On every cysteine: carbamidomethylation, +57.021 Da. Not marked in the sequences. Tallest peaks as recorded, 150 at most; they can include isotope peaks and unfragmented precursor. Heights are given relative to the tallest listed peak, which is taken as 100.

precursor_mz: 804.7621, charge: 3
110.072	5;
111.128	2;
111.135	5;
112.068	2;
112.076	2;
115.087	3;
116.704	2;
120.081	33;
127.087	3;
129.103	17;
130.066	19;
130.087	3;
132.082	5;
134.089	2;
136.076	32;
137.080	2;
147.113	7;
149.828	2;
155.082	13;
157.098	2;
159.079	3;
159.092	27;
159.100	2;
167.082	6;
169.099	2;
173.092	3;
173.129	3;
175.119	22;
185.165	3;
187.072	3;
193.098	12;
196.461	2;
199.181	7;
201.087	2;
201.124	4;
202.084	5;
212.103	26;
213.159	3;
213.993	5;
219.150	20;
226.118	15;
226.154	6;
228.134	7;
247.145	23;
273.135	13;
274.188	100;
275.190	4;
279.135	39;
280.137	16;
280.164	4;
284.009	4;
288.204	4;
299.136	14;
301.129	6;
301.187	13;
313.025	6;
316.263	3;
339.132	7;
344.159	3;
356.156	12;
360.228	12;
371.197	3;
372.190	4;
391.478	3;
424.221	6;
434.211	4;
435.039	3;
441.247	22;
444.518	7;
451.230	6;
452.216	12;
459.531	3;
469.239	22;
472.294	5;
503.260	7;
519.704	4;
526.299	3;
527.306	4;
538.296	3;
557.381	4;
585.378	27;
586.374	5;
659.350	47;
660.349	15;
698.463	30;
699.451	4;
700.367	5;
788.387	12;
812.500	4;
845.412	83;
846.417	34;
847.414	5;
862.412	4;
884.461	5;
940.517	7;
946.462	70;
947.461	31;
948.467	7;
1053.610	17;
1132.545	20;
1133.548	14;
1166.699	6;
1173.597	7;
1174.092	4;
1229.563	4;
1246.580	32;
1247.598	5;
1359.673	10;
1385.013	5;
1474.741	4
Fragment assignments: 274.19: y2+ | 845.41: y8+ | 946.46: y9+ | 659.35: y6+ | 846.42: y8+ 13C | 120.08: Imm-F | 1246.58: y11+ | 947.46: y9+ 13C | 698.46: internal PKFVLI | 159.09: Imm-W | 585.38: internal PKFVL | 212.10: b2+ | 247.15: internal FV | 469.24: b5+ | 175.12: y1+ | 441.25: a5+ | 219.15: internal FV-CO | 1132.55: y10+ | 1053.61: b10+ | 129.10: internal GV-CO | 660.35: y6+ 13C | 299.14: b3+ | 1133.55: y10+ 13C | 273.14: internal NW-CO | 360.23: internal FVL | 788.39: y7+ | 356.16: b4+ | 452.22: b5-NH3+ | 1359.67: y12+ | 339.13: b4-NH3+ | 948.47: y9+ 13C2 | 940.52: b9+ | 228.13: internal IN | 503.26: y4+ | 1166.70: b11+ | 226.15: internal PK | 451.23: b5-H2O+ | 301.13: internal NW | 847.41: y8+ 13C2 | 202.08: internal NS | 472.29: internal PKFV | 275.19: y2+ 13C | 1229.56: y11-NH3+ | 527.31: b10++ | 372.19: y3-NH3+ | 213.16: internal VL | 371.20: y3-H2O+ | 187.07: internal GE | 185.17: internal VL-CO | 157.10: internal GV
Peptide call: PNSGLPKFVLINWTGEGVNDVR
Confidence: 99%
Calculated mass: 2411.2597 Da | Mass error: +2.0 ppm | Share of listed intensity explained: 72% | Backbone bonds with an ion: 15 of 21 | Organism: Homo sapiens | Precursor neutral mass: 2411.264 Da | Order not shown by the fragments: P1-N2, P6-V9, G17-V18, N19-D20

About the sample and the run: Sample species: Homo sapiens. Fragmentation technique: HCD.